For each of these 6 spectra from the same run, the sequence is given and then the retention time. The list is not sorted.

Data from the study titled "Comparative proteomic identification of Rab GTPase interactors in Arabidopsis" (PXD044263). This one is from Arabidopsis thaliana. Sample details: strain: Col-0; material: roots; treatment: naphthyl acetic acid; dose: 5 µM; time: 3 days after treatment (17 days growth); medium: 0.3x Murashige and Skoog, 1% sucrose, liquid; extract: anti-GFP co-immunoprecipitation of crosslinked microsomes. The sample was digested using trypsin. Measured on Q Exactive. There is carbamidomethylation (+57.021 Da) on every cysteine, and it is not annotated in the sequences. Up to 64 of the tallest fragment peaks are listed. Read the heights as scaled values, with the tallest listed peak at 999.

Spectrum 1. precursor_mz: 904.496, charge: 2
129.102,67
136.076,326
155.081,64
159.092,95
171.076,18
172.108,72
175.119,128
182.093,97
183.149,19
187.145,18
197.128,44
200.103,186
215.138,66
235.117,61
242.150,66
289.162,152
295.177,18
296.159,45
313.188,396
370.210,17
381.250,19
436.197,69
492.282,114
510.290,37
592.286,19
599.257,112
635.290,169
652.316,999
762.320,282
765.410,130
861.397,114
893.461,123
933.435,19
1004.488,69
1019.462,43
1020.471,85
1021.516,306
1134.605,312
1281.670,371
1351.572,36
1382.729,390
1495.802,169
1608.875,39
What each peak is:
- y1 +R, 175.119
- y2 +N, 289.162
- y5 +PHE, 652.316
- y7 +QI, 893.461
- y8 +Q, 1021.516
- y9 +L, 1134.605
- y10 +F, 1281.670
- y11 +T, 1382.729
- y12 +L, 1495.802
- y13 +L, 1608.875
- b2 +QA, 200.103
- b3 +L, 313.188
- y5-NH3, 635.290
- y8-NH3, 1004.488
- b2-H2O, 182.093
- b3-H2O, 295.177
- b3-NH3, 296.159
- b5-NH3, 510.290
- a2, 172.108
- internal-LT-CO, 187.145
- internal-LT-H2O, 197.128
- internal-LT, 215.138
- internal-PH, 235.117
- internal-LQ, 242.150
- internal-LQQ, 370.210
Putative peptide: QALLTFLQQIPHENR - high
RT (min): 74.9

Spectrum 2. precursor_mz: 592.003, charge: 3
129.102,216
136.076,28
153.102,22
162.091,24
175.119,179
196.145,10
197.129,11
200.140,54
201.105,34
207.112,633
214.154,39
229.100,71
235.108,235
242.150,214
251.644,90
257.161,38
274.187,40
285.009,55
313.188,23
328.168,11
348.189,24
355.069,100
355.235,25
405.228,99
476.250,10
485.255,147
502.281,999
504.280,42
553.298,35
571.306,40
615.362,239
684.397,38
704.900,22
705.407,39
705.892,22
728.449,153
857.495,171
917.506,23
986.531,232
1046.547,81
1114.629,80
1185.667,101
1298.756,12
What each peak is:
- y1 +R, 175.119
- y2 +V, 274.187
- y3 +M, 405.228
- y4 +P, 502.281
- y4^2, 251.644
- y5 +L, 615.362
- y6 +L, 728.449
- y7 +E, 857.495
- y8 +E, 986.531
- y9 +K, 1114.629
- y10 +A, 1185.667
- y11 +L, 1298.756
- b2 +SF, 235.108
- b3 +I, 348.189
- b4 +Q, 476.250
- b8, 917.506
- b9 +E, 1046.547
- y2-NH3, 257.161
- y4-NH3, 485.255
- y12-H2O^2, 704.900
- a2, 207.112
- internal-AK, 200.140
- internal-PM-CO, 201.105
- internal-IQ-CO, 214.154
- internal-PM, 229.100
- internal-IQ, 242.150
- internal-QLA, 313.188
- internal-PMV, 328.168
- internal-IQL, 355.235
Putative peptide: SFIQLAKEELLPMVR - high
RT (min): 82.6

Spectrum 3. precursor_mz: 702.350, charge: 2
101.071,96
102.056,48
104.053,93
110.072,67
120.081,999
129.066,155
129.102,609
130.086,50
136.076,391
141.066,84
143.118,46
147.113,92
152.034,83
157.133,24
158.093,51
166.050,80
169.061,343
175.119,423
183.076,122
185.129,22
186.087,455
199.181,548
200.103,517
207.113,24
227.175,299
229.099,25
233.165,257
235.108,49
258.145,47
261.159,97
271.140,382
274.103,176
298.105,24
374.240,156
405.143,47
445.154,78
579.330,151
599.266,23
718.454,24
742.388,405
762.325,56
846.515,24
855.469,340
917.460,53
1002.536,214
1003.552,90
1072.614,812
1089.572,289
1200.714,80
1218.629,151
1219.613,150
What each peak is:
- y1 +R, 175.119
- y5, 579.330
- y6 +Y, 742.388
- y7 +I, 855.469
- y8 +F, 1002.536
- y9 +S, 1089.572
- y10 +E, 1218.629
- b2 +GQ, 186.087
- b2-NH3, 169.061
- b3-NH3, 298.105
- a2, 158.093
- internal-SF-CO, 207.113
- internal-FI-CO, 233.165
- internal-SF, 235.108
- internal-FI, 261.159
- immonium Q, 101.071
- immonium E, 102.056
- immonium F, 120.081
- immonium Y, 136.076
Putative peptide: GQESFIYSFVAR - high
RT (min): 72.5

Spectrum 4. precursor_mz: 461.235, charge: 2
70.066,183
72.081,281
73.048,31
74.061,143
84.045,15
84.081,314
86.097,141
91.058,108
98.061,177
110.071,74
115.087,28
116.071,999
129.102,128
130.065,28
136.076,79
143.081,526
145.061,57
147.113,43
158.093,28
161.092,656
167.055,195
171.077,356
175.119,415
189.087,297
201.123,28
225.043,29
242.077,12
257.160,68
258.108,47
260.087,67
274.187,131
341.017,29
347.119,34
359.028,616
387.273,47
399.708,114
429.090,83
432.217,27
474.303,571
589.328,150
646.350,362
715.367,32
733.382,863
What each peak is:
- y1 +R, 175.119
- y2 +V, 274.187
- y3 +L, 387.273
- y4 +S, 474.303
- y5 +D, 589.328
- y6 +G, 646.350
- y7 +S, 733.382
- b2 +ST, 189.087
- y1-NH3, 158.093
- y2-NH3, 257.160
- y7-H2O, 715.367
- b2-H2O, 171.077
- b3-H2O, 258.108
- a2, 161.092
- internal-SG, 145.061
- internal-SL, 201.123
- internal-SGD-H2O, 242.077
- internal-SGD, 260.087
- internal-SGDS, 347.119
- immonium V, 72.081
- immonium T, 74.061
- immonium L/I, 86.097
Putative peptide: STSGDSLVR - high
RT (min): 24.7

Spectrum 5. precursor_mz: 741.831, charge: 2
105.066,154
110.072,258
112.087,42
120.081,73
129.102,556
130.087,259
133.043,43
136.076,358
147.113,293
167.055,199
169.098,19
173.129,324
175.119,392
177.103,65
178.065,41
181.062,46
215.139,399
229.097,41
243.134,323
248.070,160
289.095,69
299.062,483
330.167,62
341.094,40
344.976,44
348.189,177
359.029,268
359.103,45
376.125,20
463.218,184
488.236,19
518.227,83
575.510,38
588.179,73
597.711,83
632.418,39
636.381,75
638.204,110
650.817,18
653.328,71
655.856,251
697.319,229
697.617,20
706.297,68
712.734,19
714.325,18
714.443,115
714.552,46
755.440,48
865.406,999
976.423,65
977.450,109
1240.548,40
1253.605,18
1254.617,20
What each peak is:
- y1 +K, 147.113
- y3 +NS, 348.189
- y4 +D, 463.218
- y6 +SF, 697.319
- y8 +PA, 865.406
- y11 +SCQ, 1240.548
- b2 +IE, 243.134
- b3 +S, 330.167
- y1-H2O, 129.102
- y1-NH3, 130.087
- y9-H2O^2, 488.236
- a2, 215.139
- internal-PASFD, 518.227
- immonium F, 120.081
- immonium C(cam), 133.043
Putative peptide: IESCQPASFDNSK - high
RT (min): 34.4

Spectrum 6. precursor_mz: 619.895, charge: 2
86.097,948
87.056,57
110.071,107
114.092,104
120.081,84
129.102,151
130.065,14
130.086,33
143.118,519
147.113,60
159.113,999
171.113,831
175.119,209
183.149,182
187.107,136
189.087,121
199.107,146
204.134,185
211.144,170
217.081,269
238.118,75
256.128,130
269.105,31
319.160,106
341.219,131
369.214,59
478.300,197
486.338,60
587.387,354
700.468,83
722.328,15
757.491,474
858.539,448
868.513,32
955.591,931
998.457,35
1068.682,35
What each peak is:
- y1 +R, 175.119
- y4 +VIV, 486.338
- y5 +T, 587.387
- y6 +I, 700.468
- y7 +G, 757.491
- y8 +T, 858.539
- y9 +P, 955.591
- y9^2, 478.300
- y10 +L, 1068.682
- b2 +AV, 171.113
- a2, 143.118
- internal-LP-CO, 183.149
- internal-PT, 199.107
- internal-LP, 211.144
- internal-PTG-H2O, 238.118
- internal-PTG, 256.128
- internal-LPTG, 369.214
- immonium L/I, 86.097
Putative peptide: AVLPTGITVIVR - high
RT (min): 69.7